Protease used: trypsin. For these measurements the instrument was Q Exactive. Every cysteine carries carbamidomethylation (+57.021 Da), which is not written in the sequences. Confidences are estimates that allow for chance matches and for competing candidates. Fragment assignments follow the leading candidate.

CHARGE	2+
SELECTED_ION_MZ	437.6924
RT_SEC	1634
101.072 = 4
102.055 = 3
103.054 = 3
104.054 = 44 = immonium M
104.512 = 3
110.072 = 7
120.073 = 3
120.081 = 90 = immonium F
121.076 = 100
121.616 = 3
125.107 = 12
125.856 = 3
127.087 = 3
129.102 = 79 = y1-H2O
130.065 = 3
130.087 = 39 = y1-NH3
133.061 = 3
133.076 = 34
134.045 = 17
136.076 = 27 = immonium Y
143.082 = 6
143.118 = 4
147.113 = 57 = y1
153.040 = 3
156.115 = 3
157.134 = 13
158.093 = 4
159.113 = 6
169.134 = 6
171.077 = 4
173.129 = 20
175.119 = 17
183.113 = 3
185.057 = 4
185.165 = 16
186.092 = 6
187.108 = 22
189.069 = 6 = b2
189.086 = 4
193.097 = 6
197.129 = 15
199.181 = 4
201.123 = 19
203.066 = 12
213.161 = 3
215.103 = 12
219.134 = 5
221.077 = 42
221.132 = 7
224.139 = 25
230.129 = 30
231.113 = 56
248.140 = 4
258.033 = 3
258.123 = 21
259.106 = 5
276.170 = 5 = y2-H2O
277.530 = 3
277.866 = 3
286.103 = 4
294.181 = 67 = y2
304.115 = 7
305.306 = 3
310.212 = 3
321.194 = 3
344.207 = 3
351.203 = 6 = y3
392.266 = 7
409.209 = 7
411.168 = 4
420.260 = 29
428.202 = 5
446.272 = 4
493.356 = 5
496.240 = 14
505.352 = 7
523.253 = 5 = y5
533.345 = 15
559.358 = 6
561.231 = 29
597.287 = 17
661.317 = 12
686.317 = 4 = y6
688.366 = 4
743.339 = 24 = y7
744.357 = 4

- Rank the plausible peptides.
  MGYGDGFK, probability 0.99

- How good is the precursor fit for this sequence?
  The theoretical value, m/z 437.6918, yields a relative error of +1.3 ppm.

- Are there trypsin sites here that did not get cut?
  No missed sites.